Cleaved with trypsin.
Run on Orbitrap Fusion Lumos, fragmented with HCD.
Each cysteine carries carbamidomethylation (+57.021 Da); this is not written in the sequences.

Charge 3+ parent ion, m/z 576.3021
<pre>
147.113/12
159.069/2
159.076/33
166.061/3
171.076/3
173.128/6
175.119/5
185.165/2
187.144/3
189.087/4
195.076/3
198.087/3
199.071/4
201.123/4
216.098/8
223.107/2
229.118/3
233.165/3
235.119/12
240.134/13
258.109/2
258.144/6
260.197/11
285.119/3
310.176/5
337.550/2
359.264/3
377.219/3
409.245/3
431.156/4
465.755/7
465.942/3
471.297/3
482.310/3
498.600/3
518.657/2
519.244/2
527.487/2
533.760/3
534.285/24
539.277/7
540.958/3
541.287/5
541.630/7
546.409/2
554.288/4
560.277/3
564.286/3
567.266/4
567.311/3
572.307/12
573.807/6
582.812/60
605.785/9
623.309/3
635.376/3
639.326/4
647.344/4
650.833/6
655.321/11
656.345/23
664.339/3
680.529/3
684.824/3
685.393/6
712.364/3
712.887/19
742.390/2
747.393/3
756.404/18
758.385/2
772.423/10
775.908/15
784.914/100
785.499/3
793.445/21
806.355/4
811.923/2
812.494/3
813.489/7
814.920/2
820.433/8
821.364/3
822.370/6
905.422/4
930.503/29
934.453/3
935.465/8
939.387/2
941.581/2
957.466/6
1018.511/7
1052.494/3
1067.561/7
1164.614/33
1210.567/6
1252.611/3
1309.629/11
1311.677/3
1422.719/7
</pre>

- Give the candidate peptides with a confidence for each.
  SAGSLFPHHGTFEVIK 99%

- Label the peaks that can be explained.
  {"147.113": "y1", "159.076": "b2", "173.128": "int(SL-CO)", "198.087": "b3-H2O", "201.123": "int(SL)", "216.098": "b3", "229.118": "int(EV)", "235.119": "int(PH)", "240.134": "int(GSL-H2O)", "258.144": "int(GSL)", "260.197": "y2", "285.119": "b4-H2O", "359.264": "y3", "465.755": "y8++", "519.244": "int(FPHH)", "534.285": "y9++", "573.807": "y10-H2O++", "582.812": "y10++", "635.376": "y5", "647.344": "y11-H2O++", "656.345": "y11++", "684.824": "b13++", "712.887": "y12++", "747.393": "y13-H2O++", "756.404": "y13++", "775.908": "y14-H2O++", "784.914": "y14++", "793.445": "y7", "811.923": "y15-NH3++", "820.433": "y15++", "930.503": "y8", "934.453": "b9", "1067.561": "y9", "1164.614": "y10", "1311.677": "y11"}
Probable second peptide in the scan: ESYSIYVYK/2 at m/z 576.28, with y2 310.176, y3 409.245, y4 572.307, y5 685.393, y6 772.423